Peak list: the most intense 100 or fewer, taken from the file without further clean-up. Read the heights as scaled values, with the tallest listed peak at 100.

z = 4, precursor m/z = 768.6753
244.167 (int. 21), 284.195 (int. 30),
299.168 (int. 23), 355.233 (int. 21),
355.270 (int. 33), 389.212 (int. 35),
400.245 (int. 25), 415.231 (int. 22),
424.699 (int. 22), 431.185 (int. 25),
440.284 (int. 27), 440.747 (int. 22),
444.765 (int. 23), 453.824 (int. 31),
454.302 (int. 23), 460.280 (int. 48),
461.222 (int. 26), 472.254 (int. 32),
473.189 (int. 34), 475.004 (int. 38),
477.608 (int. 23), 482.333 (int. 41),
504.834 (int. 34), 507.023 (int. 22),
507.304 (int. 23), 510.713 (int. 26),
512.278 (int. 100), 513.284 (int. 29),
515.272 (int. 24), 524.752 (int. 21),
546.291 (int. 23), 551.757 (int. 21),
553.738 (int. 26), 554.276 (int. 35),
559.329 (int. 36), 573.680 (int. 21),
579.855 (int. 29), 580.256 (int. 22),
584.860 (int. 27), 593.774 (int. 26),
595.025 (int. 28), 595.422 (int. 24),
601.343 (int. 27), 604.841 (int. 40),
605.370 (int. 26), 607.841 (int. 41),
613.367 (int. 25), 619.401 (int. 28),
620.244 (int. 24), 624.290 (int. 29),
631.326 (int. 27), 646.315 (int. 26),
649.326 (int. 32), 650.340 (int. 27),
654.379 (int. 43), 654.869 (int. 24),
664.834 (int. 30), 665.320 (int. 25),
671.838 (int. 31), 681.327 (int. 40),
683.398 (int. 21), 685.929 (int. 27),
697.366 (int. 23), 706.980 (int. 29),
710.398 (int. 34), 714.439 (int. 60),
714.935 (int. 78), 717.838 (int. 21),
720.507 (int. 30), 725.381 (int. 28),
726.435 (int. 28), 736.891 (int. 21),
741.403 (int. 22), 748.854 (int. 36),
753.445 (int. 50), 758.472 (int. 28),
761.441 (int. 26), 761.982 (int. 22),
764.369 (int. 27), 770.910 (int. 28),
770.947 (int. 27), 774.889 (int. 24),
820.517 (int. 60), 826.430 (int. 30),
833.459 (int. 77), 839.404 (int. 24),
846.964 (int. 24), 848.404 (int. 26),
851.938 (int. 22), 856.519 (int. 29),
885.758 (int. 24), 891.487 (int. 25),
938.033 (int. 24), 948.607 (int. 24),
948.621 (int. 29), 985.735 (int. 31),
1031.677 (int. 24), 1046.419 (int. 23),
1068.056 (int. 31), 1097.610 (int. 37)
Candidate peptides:
- AMVYYM[+15.9949]STTIIAAVLGVILVLAIHPGNPK: moderate, 70%
- AM[+15.9949]VYYMSTTIIAAVLGVILVLAIHPGNPK: very weak, 20%
Measured neutral mass: 3070.672 Da
Fragment matches, taking the likeliest candidate: 244.167 [y2], 415.231 [y4], 512.278 [y5], 513.284 [y5 M+1], 579.855 [y11^2+], 685.929 [y13^2+], 714.439 [y14^2+], 714.935 [y14^2+ M+1], 820.517 [y16^2+], 833.459 [y8], 1046.419 [b9-18]

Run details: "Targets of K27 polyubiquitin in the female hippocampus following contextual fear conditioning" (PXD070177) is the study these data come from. The sample under study is from Rattus norvegicus. Sample conditions: strain: Sprague-Dawley; material: dorsal hippocampus CA1; extract: K27 polyubiquitin immunoprecipitation; sex: female. Protease used: trypsin. MS instrument: Bruker Daltonics timsTOF series.